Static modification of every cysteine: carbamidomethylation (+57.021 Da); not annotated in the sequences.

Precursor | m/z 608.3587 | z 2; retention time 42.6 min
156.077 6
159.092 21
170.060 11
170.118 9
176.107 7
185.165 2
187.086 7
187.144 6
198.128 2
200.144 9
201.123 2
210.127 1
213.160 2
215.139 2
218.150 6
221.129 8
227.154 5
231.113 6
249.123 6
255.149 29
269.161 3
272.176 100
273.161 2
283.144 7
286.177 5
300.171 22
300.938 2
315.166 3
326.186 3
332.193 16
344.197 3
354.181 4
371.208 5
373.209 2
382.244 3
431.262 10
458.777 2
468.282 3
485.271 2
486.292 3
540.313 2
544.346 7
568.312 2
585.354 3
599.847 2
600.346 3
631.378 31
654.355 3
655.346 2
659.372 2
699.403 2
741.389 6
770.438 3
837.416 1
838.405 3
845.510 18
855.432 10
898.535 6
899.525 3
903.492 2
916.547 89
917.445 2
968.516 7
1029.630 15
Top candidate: WIAK[hydroxyisobutyryl]SLVNAK - fairly high, 90%
Modified residues: hydroxyisobutyrylation on K4 | Elemental formula: C57H94N14O15 | Calculated mass: 1214.7023 Da | Mass error: +0.4 ppm | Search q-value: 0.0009 | Precursor neutral mass: 1214.703 Da
Labelled peaks:
m/z 218.150: y2
m/z 332.193: y3
m/z 431.262: y4
m/z 544.346: y5
m/z 631.378: y6
m/z 845.510: y7
m/z 916.547: y8
m/z 458.777: y8++
m/z 1029.630: y9
m/z 300.171: b2
m/z 371.208: b3
m/z 201.123: y2-NH3
m/z 315.166: y3-NH3
m/z 898.535: y8-H2O
m/z 899.525: y8-NH3
m/z 568.312: b4-NH3
m/z 655.346: b5-NH3
m/z 272.176: a2
m/z 599.847: p-NH3++
m/z 185.165: int LV-CO
m/z 213.160: int LV
m/z 286.177: int AK[hydroxyisobutyryl]
m/z 373.209: int AK[hydroxyisobutyryl]S
m/z 486.292: int IAK[hydroxyisobutyryl]S
m/z 159.092: imm. W
m/z 600.346: p-NH3++ iso1

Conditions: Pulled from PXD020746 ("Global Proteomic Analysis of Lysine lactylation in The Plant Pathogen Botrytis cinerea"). Experimental condition: organism: Botrytis cinerea; strain: B05.10; material: mycelium; genotype: wild type; medium: YEPD; extract: anti-lactyllysine enriched tryptic peptides. Enzyme: trypsin. Precursors were fragmented using HCD; instrument: Q Exactive HF.